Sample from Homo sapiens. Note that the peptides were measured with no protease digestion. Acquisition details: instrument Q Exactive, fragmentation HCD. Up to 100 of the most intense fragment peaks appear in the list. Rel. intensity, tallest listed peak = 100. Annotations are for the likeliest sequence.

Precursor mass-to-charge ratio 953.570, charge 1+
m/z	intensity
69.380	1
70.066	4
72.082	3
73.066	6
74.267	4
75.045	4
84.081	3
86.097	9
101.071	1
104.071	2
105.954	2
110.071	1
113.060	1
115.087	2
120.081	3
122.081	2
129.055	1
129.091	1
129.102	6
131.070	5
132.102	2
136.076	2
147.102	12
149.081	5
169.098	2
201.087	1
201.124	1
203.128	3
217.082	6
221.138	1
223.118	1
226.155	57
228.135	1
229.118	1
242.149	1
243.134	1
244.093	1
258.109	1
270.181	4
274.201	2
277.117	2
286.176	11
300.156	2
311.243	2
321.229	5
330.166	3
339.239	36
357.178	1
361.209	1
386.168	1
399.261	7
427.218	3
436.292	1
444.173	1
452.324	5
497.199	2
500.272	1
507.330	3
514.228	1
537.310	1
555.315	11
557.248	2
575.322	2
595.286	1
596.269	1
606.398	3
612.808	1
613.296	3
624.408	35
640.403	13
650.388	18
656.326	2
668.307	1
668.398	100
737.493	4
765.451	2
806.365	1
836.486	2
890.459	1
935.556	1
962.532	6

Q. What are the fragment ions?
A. y3 +PAV = 286.176; y4 +L = 399.261; y6 +PK = 624.408; y7 +I = 737.493; b2 +SE = 217.082; b3 +I = 330.166; b4 +P = 427.218; b5 +K = 555.315; b6 +L = 668.398; b7 +P = 765.451; b8 +A = 836.486; b6-H2O = 650.388; a6 = 640.403; precursor-H2O = 935.556; PA internal = 169.098; PK internal = 226.155; EI internal = 243.134; IPK internal = 339.239; PKLP internal = 436.292; IPKL internal = 452.324; PKLPA internal = 507.330; imm P = 70.066; imm V = 72.082; imm K-NH3 = 84.081; imm L/I = 86.097

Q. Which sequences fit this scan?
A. SEIPKLPAV
Est. probability: 0.99
Lower-ranked matches: none close

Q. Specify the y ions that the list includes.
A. y3, y4, y6 and y7.

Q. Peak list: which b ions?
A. b2, b3, b4, b5, b6, b7 and b8.